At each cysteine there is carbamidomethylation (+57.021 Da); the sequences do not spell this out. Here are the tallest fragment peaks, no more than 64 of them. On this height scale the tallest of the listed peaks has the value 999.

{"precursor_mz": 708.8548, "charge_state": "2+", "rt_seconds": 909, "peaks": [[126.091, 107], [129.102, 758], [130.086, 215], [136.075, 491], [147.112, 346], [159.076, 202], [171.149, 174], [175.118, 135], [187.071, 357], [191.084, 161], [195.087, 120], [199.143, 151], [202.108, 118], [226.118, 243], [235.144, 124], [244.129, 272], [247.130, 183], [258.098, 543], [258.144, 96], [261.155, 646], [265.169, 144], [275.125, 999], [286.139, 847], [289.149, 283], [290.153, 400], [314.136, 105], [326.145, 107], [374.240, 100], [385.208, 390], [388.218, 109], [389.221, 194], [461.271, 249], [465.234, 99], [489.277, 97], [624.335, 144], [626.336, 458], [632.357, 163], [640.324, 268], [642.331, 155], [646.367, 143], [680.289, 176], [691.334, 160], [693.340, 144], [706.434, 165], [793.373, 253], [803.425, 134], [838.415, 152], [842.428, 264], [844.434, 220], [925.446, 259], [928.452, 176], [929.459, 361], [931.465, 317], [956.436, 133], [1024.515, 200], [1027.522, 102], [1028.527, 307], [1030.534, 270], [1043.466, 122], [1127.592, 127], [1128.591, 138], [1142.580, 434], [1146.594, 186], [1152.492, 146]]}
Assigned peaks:
- 129.10: y1-H2O
- 130.09: y1-NH3
- 136.08: Y immonium
- 147.11: y1
- 244.13: y2-NH3
- 247.13: a2
- 261.16: y2
- 275.13: b2
- 314.14: b3-H2O
- 374.24: y3
- 461.27: y4
- 624.34: y5
- 640.32: y11^2
- 680.29: b6
- 793.37: b7
- 956.44: b8
- 1043.47: b9
- 1142.58: y10
Peptide call: HHGNYALYSLNK
Certainty: almost certain
Modified residues: none
Calculated monoisotopic mass: 1415.6946 Da
Intensity explained: 37%
Cleavages seen: 8 of 11
Order not fixed by the main ion series: G3-A6

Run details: Cleaved with trypsin. Acquisition details: instrument Orbitrap Fusion, fragmentation HCD.